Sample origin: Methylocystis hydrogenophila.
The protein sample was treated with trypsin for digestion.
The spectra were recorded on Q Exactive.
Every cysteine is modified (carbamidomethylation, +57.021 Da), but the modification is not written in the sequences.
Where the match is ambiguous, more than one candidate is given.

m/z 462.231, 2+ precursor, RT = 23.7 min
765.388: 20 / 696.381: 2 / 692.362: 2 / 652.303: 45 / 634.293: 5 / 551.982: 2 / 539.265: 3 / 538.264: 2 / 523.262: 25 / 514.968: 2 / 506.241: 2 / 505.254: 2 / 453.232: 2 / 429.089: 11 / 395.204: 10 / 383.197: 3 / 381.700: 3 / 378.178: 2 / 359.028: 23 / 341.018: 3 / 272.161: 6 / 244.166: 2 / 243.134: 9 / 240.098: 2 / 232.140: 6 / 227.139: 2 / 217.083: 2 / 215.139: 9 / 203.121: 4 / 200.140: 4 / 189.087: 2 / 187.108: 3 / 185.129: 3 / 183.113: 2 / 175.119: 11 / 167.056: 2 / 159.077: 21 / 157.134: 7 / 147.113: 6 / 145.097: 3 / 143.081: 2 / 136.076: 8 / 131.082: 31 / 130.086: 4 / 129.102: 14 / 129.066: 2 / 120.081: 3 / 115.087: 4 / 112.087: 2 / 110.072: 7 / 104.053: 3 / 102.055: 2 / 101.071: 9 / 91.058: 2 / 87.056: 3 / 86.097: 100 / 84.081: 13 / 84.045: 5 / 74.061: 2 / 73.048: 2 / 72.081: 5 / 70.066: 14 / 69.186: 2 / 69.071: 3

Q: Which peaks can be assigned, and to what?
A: 175.12 [y1 +R], 232.14 [y2 +G], 395.20 [y3 +Y], 523.26 [y4 +Q], 652.30 [y5 +E], 765.39 [y6 +I], 383.20 [y6++], 159.08 [b2 +SA], 272.16 [b3 +I], 378.18 [y3-NH3], 505.25 [y4-H2O], 506.24 [y4-NH3], 634.29 [y5-H2O], 131.08 [a2], 244.17 [a3], 453.23 [prec-H2O++], 157.13 [int(AI-CO)], 185.13 [int(AI)], 215.14 [int(IE-CO)], 243.13 [int(IE)], 84.05 [imm. E-H2O], 86.10 [imm. L/I], 101.07 [imm. Q], 102.06 [imm. E], 112.09 [imm. R-NH3], 136.08 [imm. Y]

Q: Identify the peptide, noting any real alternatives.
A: SAIEQYGR
Assignment confidence: 0.99
Alternatives: none in contention

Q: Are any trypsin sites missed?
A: No missed sites.

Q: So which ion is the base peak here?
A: The peak at m/z 86.097 is the ion imm. L/I, which here means the immonium ion of leucine or isoleucine.